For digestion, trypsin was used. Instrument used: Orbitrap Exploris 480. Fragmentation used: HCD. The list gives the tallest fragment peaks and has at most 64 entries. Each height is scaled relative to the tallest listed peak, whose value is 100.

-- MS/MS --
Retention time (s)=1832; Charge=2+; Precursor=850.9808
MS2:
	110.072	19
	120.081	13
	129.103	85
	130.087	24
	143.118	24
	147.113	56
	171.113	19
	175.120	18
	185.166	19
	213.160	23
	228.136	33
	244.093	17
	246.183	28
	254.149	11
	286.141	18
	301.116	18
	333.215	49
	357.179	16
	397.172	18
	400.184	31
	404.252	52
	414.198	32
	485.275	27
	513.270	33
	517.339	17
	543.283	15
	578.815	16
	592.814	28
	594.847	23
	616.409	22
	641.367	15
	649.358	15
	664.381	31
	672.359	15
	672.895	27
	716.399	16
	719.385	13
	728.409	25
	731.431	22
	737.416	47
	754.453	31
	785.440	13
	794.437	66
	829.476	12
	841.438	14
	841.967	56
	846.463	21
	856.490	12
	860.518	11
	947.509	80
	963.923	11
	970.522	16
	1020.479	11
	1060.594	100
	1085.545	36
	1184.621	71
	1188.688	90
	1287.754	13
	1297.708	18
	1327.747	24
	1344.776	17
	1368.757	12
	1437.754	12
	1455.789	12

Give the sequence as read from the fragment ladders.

With a charge of 2+, the precursor at m/z 850.9808 amounts to 1699.947 Da as a neutral molecule.

The y ladder begins at 19.018 (water plus a proton) and is read from the C-terminus:
y1 147.113: +128.095 = K
y2 246.183: +99.070 = V
y3 333.215: +87.032 = S
y4 404.252: +71.037 = A
y5 517.339: +113.087 = L/I
y6 616.409: +99.070 = V
y7 731.431: +115.022 = D
y8 846.463: +115.032 = D
y9 947.509: +101.046 = T
y10 1060.594: +113.085 = L/I
y11 1188.688: +128.094 = K
y12 1287.754: +99.066 = V
y13 1344.776: +57.022 = G
Between the last y ion and the whole peptide (MH+): 356.18 = a stretch that the mass alone does not identify

b ladder, starting at 1.007 for a proton, read from the N-terminus:
b2 228.136: +227.129 = a gap, perhaps A + R, or L/I + N, or Q + V
b3 357.179: +129.043 = E
b4 414.198: +57.019 = G
b5 513.270: +99.072 = V
b6 641.367: +128.097 = K
b7 754.453: +113.086 = L/I
b9 970.522: +216.069 = a gap, perhaps D + T, or E + S
b10 1085.545: +115.023 = D
b11 1184.621: +99.076 = V
b12 1297.708: +113.087 = L/I
b13 1368.757: +71.049 = A
b14 1455.789: +87.032 = S
From the final b ion to the full peptide (MH+, water subtracted): 227.15 = a gap, perhaps A + R, or K + V

Putting the steps together: [227.129 Da]EGVKLTDDVLASVK. This is not a full sequence. Mass does not tell L from I, so L stands for either.

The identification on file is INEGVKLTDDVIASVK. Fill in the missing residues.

Gap 227.129 -> IN (227.127)
The peptide's calculated mass is 1699.936 Da.

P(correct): 0.99
Explained peaks:
y10 1060.594
y11 1188.688
y1-H2O 129.103
y9 947.509
b11 1184.621
y15(2+) 794.437
prec-H2O(2+) 841.967
y1 147.113
y4 404.252
y3 333.215
y14(2+) 737.416
b10 1085.545
b2 228.136
b5 513.270
b4 414.198
internal-NEGV 400.184
b7 754.453
y13-NH3(2+) 664.381
y2 246.183
b11(2+) 592.814
a5 485.275
y13(2+) 672.895
y14-H2O(2+) 728.409
y13-NH3 1327.747
y1-NH3 130.087
internal-VI 213.160
y11(2+) 594.847
y6 616.409
y7 731.431
y8 846.463
internal-VI-CO 185.166
b12 1297.708
internal-NEG 301.116
b4-NH3 397.172
internal-EGV 286.141
internal-NE 244.093
y13 1344.776
y5 517.339
b3 357.179
b9 970.522
b10(2+) 543.283
b12(2+) 649.358
b6 641.367
y15-H2O(2+) 785.440
b14-H2O(2+) 719.385
y12 1287.754
b14 1455.789
b14-H2O 1437.754
b13 1368.757